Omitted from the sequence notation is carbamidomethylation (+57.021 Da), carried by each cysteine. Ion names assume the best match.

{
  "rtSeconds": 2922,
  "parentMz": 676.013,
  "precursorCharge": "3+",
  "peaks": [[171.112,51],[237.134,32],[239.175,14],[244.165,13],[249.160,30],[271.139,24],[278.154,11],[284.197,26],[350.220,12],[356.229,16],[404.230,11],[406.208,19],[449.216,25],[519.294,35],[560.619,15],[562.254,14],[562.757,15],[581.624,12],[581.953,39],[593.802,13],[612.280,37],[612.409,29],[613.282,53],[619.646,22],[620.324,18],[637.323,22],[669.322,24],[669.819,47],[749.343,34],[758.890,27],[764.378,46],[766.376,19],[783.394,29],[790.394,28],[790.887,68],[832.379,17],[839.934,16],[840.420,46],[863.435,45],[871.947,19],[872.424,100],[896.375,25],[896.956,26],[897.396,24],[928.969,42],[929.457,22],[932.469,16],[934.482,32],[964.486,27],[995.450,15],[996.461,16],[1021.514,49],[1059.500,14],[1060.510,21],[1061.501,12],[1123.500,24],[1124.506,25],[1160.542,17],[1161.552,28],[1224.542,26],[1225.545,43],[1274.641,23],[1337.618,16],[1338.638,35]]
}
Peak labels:
* 278.154 = y_2
* 449.216 = y_4
* 612.280 = y_5
* 749.343 = y_6
* 896.375 = y_7
* 995.450 = y_8
* 1123.500 = y_10
* 562.254 = y_10^2+
* 1224.542 = y_11
* 1337.618 = y_12
* 669.322 = y_12^2+
* 790.394 = y_13^2+
* 171.112 = b_2
* 284.197 = b_3
* 832.379 = y_7-CH4SO
* 1059.500 = y_10-CH4SO
* 1160.542 = y_11-CH4SO
* 637.323 = y_12-CH4SO^2+
* 519.294 = int(IYK[GG])
* 562.757 = y_10^2+ iso1
* 996.461 = y_8 iso1
* 1124.506 = y_10 iso1
Proposed sequence: VAIYK[GG]LTGAVM[Oxidation]HYGNMK
How sure: very high
Alternative assignments: none in contention
Molecular formula: C90H144N24O25S2
Theoretical neutral mass: 2025.0176 Da
Explained intensity: 30%
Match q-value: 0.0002
From protein: Myosin-4 (Myh4, Q5SX39)
Protein positions: 350-366
Protein's organism: Mus musculus
Precursor neutral mass: 2025.017 Da

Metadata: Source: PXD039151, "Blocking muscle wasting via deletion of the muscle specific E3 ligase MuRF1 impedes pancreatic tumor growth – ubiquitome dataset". Sampled organism(s): Mus musculus. The study asks whether the muscle-specific E3 ubiquitin ligase MuRF1 is required for muscle wasting caused by pancreatic cancer. Wild-type and MuRF1 knockout mice received orthotopic KPC pancreatic tumor cells or saline (sham), and tibialis anterior muscles were collected over tumor progression. This dataset covers the ubiquitinome, measured on pooled muscle samples per group. The digesting enzyme was trypsin. Mass spectrometer Orbitrap Fusion Lumos, fragmentation HCD.